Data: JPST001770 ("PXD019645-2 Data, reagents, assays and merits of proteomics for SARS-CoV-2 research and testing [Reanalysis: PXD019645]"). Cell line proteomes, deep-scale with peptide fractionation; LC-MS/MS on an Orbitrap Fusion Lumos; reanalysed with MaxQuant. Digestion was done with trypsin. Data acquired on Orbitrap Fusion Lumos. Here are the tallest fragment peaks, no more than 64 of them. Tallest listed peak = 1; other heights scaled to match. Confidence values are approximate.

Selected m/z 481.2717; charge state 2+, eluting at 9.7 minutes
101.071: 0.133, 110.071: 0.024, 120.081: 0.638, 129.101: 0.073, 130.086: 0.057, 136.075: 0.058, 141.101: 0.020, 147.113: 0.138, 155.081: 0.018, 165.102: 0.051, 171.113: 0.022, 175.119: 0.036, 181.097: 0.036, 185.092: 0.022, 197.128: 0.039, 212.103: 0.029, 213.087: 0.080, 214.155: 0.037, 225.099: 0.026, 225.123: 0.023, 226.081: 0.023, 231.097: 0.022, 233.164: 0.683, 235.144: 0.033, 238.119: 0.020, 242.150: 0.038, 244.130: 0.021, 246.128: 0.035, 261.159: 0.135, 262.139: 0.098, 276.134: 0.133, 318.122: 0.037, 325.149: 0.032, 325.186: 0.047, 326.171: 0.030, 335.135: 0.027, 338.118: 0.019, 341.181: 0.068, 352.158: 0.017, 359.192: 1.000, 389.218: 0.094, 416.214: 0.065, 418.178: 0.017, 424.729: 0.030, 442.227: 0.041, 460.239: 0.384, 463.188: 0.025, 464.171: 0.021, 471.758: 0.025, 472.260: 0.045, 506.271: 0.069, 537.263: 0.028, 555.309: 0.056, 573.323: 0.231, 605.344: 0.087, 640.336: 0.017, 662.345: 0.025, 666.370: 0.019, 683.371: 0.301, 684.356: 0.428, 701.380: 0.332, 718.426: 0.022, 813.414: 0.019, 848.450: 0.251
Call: LFQITPDK
Est. probability: 0.99
Calculated monoisotopic mass: 960.5280 Da; Explained intensity: 83%; Bonds covered: 7 of 7; Order not fixed by the main ion series: none
Fragment annotation: y3 at 359.19; a2 at 233.16; imm F at 120.08; y6-NH3 at 684.36; y4 at 460.24; y6 at 701.38; b6-NH3 at 683.37; y7 at 848.45; y5 at 573.32; y1 at 147.11; b2 at 261.16; int(FQ) at 276.13; imm Q at 101.07; y2 at 262.14; b3 at 389.22; int(PD) at 213.09; y1-H2O at 129.10; y3-H2O at 341.18; y7-NH3^2 at 416.21; y1-NH3 at 130.09; y5-H2O at 555.31; y4-H2O at 442.23; int(QI) at 242.15; int(QI-CO) at 214.16; y7^2 at 424.73; int(PD-CO) at 185.09; y2-H2O at 244.13